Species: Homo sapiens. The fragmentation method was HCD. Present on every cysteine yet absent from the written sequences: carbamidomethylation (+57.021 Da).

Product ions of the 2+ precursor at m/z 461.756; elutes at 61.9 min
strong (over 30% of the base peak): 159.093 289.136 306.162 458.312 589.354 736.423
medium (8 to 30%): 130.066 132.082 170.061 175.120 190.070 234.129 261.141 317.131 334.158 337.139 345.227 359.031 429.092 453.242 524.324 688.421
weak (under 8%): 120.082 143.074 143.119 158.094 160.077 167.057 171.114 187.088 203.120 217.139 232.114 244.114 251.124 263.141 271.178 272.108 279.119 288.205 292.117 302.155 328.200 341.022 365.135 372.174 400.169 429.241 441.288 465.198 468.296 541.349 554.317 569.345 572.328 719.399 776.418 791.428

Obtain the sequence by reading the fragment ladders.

Precursor: m/z 461.756; charge: 2+; neutral mass: 921.497 Da.

y ladder (C-terminus first), start = water + proton (19.018):
y1 175.120: +156.102 = R
y2 288.205: +113.085 = L/I
y3 345.227: +57.022 = G
y4 458.312: +113.085 = L/I
y5 589.354: +131.042 = M
y6 736.423: +147.069 = F
Mass difference, last y ion to MH+: 186.08 = W

b fragments, read from the N-terminus, starting with one proton (1.007):
b2 334.158: +333.151 = a gap consistent with F + W
b3 465.198: +131.040 = M

The match is the peptide WFMLGLR. Its calculated mass is 921.489 Da. The ladders do not distinguish L from I.

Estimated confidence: 99%
Annotation: 120.082 [immonium F], 143.119 [int(LG-CO)], 158.094 [y1-NH3], 159.093 [immonium W], 171.114 [int(LG)], 175.120 [y1], 251.124 [int(FM-CO)], 271.178 [y2-NH3], 279.119 [int(FM)], 288.205 [y2], 302.155 [int(MLG)], 306.162 [a2], 328.200 [y3-NH3], 334.158 [b2], 345.227 [y3], 441.288 [y4-NH3], 453.242 [p-NH3++], 458.312 [y4], 465.198 [b3], 572.328 [y5-NH3], 589.354 [y5], 719.399 [y6-NH3], 736.423 [y6]